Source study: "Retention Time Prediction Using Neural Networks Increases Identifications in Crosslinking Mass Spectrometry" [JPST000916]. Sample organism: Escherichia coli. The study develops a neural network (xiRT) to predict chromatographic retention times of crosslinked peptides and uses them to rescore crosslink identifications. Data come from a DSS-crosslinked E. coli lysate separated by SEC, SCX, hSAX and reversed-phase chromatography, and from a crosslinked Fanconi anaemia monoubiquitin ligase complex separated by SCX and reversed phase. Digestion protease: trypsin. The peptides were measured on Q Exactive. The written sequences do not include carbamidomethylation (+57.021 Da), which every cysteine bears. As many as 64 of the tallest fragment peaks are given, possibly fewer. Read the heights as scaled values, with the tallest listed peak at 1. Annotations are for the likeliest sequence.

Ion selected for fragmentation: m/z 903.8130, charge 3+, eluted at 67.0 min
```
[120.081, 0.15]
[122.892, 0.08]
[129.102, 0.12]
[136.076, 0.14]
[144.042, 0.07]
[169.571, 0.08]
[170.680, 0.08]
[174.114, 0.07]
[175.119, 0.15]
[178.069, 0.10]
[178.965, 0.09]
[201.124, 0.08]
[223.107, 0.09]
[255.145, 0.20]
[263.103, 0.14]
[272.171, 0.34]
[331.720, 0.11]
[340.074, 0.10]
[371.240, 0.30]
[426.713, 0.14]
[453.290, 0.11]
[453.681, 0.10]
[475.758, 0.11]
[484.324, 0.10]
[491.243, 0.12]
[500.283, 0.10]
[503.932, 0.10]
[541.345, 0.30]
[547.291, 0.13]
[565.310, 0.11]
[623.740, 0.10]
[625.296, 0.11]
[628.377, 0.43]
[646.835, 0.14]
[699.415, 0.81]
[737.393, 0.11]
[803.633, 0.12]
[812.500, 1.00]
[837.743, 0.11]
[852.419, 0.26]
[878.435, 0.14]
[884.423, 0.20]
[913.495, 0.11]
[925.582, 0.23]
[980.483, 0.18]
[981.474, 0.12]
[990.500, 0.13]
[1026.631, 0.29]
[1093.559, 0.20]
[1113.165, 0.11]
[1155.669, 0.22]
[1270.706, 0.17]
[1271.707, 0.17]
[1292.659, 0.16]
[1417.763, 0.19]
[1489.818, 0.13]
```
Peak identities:
812.500 → y8
699.415 → y7
628.377 → y6
272.171 → y2
541.345 → y5
371.240 → y3
1026.631 → y10
852.419 → b8
925.582 → y9
1155.669 → y11
255.145 → y2-NH3
1093.559 → b10
1417.763 → y13
980.483 → b9
1271.707 → y12 M+1
1270.706 → y12
1292.659 → b12
120.081 → F immonium
175.119 → y1
426.713 → b8^2+
263.103 → internal FD
646.835 → b12^2+
547.291 → b10^2+
737.393 → b7
565.310 → b5
484.324 → y4
201.124 → internal TV
Possible identities:
1. LNHTVTADQLQAFDETILASGIVPR - high
Formula: C119H193N33O39; Calculated monoisotopic mass: 2708.4133 Da; Mass error: +1.4 ppm; Intensity explained: 68%; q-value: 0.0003; Order taken from the database: L1-V5, T6-A7, Q11-A12